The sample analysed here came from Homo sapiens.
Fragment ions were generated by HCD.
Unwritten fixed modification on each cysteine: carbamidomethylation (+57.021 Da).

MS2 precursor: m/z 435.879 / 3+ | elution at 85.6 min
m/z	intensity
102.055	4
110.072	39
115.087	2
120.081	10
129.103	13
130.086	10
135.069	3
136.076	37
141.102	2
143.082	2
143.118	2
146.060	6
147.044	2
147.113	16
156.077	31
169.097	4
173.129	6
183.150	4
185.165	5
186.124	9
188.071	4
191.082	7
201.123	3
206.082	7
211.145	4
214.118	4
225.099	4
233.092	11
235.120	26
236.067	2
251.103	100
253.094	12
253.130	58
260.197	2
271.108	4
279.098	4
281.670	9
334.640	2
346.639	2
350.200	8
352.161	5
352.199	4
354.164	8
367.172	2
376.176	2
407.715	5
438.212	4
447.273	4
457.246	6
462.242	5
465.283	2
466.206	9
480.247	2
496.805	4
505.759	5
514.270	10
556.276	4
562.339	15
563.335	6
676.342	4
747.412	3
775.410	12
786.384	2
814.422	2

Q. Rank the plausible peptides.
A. DYNVDHPLVPH
How sure: near certain, 99%

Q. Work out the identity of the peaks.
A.
imm H: 110.072
imm Y: 136.076
y1: 156.077
internal PL-CO: 183.150
internal NV-CO: 186.124
internal PL: 211.145
internal NV: 214.118
internal DH-CO: 225.099
y2-H2O: 235.120
a2: 251.103
internal DH: 253.094
y2: 253.130
b2: 279.098
y5^2: 281.670
y6^2: 350.200
internal VDH: 352.161
y3: 352.199
y7^2: 407.715
y4-H2O: 447.273
y8^2: 457.246
y4: 465.283
internal NVDH: 466.206
y9-NH3^2: 505.759
y9^2: 514.270
y5: 562.339
y7: 814.422

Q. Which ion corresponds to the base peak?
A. The peak at m/z 251.103 is assigned to a2, which represents the first 2 residues (DY), charge 1+, minus CO.